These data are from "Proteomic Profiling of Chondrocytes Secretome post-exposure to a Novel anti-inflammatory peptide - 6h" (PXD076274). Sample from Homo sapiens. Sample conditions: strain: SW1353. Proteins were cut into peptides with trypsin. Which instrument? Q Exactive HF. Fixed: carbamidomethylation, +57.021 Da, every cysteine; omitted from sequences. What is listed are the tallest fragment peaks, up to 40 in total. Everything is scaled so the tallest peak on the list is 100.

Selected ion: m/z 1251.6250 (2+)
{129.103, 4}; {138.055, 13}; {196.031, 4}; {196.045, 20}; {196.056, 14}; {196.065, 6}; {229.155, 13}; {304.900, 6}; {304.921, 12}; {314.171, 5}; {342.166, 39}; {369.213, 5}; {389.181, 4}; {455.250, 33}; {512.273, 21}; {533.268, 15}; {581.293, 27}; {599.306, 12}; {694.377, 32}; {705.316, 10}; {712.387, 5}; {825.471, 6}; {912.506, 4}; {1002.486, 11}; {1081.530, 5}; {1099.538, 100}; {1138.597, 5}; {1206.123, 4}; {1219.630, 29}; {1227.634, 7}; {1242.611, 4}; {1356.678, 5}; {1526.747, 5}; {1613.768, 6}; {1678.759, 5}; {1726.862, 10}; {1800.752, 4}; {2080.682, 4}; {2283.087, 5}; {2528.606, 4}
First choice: [+42.0106]-ADLLGSILSSM[+15.9949]EKPPSLGDQETR, 99%
Modifications: acetylation on the N-terminus and oxidation on M11
Precursor error: +1.4 ppm
Explained intensity: 74%
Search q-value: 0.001
Protein match: Sperm-associated antigen 7 (SPAG7, O75391)
Species: Homo sapiens
Observed mass: 2501.235 Da
Peak identities: 533.268 y4; 705.316 y6; 1002.486 y9; 1099.538 y10; 1227.634 y11; 1356.678 y12; 342.166 b3; 455.250 b4; 512.273 b5; 599.306 b6; 712.387 b7; 825.471 b8; 912.506 b9; 1081.530 y10-H2O; 1526.747 y14-CH4SO; 1726.862 y16-CH4SO; 581.293 b6-H2O; 694.377 b7-H2O; 314.171 a3; 1219.630 precursor-CH4SO++; 1242.611 precursor-H2O++